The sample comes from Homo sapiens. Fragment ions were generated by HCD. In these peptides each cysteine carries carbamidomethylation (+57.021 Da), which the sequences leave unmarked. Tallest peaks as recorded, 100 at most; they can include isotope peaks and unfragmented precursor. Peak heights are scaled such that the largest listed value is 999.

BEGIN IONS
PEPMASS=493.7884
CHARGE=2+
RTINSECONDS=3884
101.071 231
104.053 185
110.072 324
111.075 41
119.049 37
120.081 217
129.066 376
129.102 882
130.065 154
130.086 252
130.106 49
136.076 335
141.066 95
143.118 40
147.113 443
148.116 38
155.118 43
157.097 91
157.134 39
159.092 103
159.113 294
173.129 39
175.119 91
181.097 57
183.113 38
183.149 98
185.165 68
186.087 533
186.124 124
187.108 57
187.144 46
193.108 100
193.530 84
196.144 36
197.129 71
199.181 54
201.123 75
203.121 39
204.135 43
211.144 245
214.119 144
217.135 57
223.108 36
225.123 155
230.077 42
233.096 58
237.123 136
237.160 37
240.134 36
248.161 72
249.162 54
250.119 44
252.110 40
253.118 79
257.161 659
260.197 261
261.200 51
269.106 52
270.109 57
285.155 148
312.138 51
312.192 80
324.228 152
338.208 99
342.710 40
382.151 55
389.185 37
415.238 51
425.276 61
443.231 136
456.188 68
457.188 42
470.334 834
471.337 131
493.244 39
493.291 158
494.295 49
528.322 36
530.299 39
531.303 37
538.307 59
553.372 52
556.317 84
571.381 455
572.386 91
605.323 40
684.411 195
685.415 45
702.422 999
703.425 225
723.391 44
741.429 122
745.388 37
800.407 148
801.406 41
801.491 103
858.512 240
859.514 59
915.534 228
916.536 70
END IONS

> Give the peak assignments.
| m/z | ion |
|---|---|
| 101.07 | a2 |
| 104.05 | Imm-M |
| 129.07 | b2 |
| 129.10 | y1-H2O |
| 130.09 | y1-NH3 |
| 130.11 | y1-H2O 13C |
| 147.11 | y1 |
| 148.12 | y1 13C |
| 157.10 | GV internal |
| 183.15 | PL-CO internal |
| 186.09 | b3 |
| 211.14 | PL internal |
| 214.12 | GGV internal |
| 233.10 | MT internal |
| 257.16 | a4 |
| 260.20 | y2 |
| 261.20 | y2 13C |
| 285.16 | b4 |
| 312.19 | TPL internal |
| 324.23 | PLI internal |
| 342.71 | y6-H2O++ |
| 389.19 | GVMT internal |
| 425.28 | TPLI internal |
| 443.23 | MTPL internal |
| 470.33 | y4 |
| 471.34 | y4 13C |
| 553.37 | y5-H2O |
| 571.38 | y5 |
| 572.39 | y5 13C |
| 684.41 | y6-H2O |
| 685.42 | y6-H2O 13C |
| 702.42 | y6 |
| 703.43 | y6 13C |
| 801.49 | y7 |
| 858.51 | y8 |
| 859.51 | y8 13C |
| 915.53 | y9 |
| 916.54 | y9 13C |

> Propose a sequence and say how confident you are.
AGGVMTPLIK - 99%